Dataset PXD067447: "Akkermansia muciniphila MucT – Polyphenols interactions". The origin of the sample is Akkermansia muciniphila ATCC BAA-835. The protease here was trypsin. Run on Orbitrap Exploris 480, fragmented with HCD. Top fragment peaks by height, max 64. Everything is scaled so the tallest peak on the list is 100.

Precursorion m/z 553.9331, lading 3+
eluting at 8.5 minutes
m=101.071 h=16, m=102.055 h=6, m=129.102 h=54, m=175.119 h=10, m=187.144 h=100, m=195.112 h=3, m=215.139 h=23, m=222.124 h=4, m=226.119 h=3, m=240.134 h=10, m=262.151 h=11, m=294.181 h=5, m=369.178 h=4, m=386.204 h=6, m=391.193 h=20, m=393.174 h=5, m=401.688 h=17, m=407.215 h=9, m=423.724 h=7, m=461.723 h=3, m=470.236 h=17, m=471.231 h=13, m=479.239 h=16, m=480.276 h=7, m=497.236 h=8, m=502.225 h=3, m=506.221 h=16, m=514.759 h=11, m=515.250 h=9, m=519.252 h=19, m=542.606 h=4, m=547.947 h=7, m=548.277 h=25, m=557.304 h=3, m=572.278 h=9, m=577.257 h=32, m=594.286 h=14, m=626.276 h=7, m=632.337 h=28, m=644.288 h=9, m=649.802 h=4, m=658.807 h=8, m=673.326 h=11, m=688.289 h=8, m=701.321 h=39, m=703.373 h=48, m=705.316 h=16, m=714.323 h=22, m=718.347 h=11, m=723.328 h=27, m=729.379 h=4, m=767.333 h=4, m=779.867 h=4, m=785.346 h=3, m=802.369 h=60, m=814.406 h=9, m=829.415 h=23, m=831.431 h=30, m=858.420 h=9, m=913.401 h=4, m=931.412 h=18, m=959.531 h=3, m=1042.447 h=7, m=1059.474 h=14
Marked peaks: 187.14: a2+, 802.37: y7+, 577.26: y5+, 723.33: y12++, 215.14: b2+, 714.32: y12-H2O++, 391.19: y3+, 931.41: y8+, 401.69: y7++, 101.07: immonium Q, 506.22: y4+, 705.32: y6+, 1059.47: y9+, 594.29: y10++, 262.15: y2+, 175.12: y1+, 515.25: int EEKQ, 858.42: b7+, 688.29: y6-NH3+, 658.81: y11++, 1042.45: y9-NH3+, 102.06: immonium E, 386.20: int EKQ, 393.17: y7-NH3++, 779.87: y13++, 649.80: y11-H2O++, 729.38: b6+, 913.40: y8-H2O+, 226.12: int PQ, 785.35: y7-NH3+
Matches: {"TLEEKQEPQADESR": "99%"}
PTMs: none | Chemical formula: C67H110N20O29 | Theoretical neutral mass: 1658.7748 Da | Precursor mass error: +1.6 ppm | Share of listed intensity explained: 52% | Cleavages seen: 13 of 13 | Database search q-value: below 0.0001 | Protein's organism: Akkermansia muciniphila | Neutral mass: 1658.777 Da | Order not shown by the fragments: none
Another precursor seems to contribute: RNAETEKQALQSER, 3+, precursor 553.95. Ions: 471.23: b4+, 519.25: y4+, 572.28: b5+, 632.34: y5+, 701.32: b6+, 703.37: y6+, 829.42: b7+, 831.43: y7+, 959.53: y8+